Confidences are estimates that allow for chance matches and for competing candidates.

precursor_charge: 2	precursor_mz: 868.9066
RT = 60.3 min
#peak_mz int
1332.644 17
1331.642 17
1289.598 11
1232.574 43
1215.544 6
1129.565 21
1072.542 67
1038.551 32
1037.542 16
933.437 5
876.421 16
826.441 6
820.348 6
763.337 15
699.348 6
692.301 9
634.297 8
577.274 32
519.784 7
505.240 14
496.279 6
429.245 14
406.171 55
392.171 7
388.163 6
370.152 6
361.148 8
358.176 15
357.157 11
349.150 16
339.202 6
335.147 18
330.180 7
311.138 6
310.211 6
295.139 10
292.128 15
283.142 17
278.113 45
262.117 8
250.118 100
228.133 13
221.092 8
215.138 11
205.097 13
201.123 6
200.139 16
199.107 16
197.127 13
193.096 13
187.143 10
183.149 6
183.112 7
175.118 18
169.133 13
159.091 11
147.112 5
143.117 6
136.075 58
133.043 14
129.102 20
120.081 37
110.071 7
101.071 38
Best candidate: (cam)-GYQVC(cam)PVLADIEC(cam)R
Estimated probability: 0.70
Neutral mass: 1735.799 Da
Annotated peaks: {"Q immonium": 101.071, "C(cam) immonium": 133.043, "Y immonium": 136.075, "int. PV-CO": 169.133, "y1": 175.118, "int. PV": 197.127, "int. QV-CO": 200.139, "int. QV": 228.133, "a2": 250.118, "b2": 278.113, "int. YQ": 292.128, "int. PVL": 310.211, "y2": 335.147, "int. VC(cam)P": 357.157, "b3-H2O": 388.163, "b3": 406.171, "b4": 505.240, "y4": 577.274, "y5": 692.301, "y6": 763.337, "y7": 876.421, "y9": 1072.542, "y10-NH3": 1215.544, "y10": 1232.574, "y11": 1331.642, "y11 M+1": 1332.644}

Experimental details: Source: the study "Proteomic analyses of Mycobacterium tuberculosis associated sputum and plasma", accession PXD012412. The study's record names Mycobacterium tuberculosis and Homo sapiens. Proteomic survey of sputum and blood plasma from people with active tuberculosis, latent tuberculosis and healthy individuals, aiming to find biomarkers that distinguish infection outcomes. Conditions of this sample: extract: FASP tryptic digest. Enzyme used for proteolysis: trypsin. Instrument and fragmentation method: Q Exactive, HCD.